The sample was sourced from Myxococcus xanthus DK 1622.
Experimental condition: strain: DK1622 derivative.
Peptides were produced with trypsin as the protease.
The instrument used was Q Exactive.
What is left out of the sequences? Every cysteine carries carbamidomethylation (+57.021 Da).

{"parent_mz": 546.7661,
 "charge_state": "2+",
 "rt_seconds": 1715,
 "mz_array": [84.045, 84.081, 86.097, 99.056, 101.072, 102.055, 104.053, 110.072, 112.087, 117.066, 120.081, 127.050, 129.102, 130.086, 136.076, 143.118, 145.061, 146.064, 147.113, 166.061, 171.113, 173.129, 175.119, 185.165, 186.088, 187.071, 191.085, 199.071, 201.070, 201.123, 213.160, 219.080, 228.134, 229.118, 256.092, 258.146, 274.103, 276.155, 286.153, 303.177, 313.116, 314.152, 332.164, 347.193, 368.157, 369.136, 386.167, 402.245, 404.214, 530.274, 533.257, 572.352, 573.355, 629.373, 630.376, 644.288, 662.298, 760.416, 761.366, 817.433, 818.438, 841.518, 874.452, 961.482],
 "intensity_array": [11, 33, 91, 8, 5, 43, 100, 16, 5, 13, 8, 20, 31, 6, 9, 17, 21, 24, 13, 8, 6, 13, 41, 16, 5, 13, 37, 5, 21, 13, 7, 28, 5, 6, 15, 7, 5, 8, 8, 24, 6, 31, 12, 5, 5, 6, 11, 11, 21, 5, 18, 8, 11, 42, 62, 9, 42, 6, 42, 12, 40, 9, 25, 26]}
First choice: MSLVEEGAEK 0.99
Mass error: +0.7 ppm | Explained intensity: 59% | Cleavages seen: 9 of 9 | From protein: Alpha-1,4 glucan phosphorylase (glgP, Q1D055) | Position in protein: 429-438 | Precursor neutral mass: 1091.518 Da
Annotated peaks: 147.11 -> y1+; 276.16 -> y2+; 347.19 -> y3+; 404.21 -> y4+; 533.26 -> y5+; 662.30 -> y6+; 761.37 -> y7+; 874.45 -> y8+; 961.48 -> y9+; 219.08 -> b2+; 332.16 -> b3+; 129.10 -> y1-H2O+; 130.09 -> y1-NH3+; 258.15 -> y2-H2O+; 644.29 -> y6-H2O+; 201.07 -> b2-H2O+; 314.15 -> b3-H2O+; 191.09 -> a2+; 173.13 -> int. SL-CO; 185.17 -> int. LV-CO; 187.07 -> int. EG; 201.12 -> int. SL; 213.16 -> int. LV; 229.12 -> int. VE; 84.05 -> imm. E-H2O; 84.08 -> imm. K-NH3; 86.10 -> imm. L/I; 102.06 -> imm. E; 104.05 -> imm. M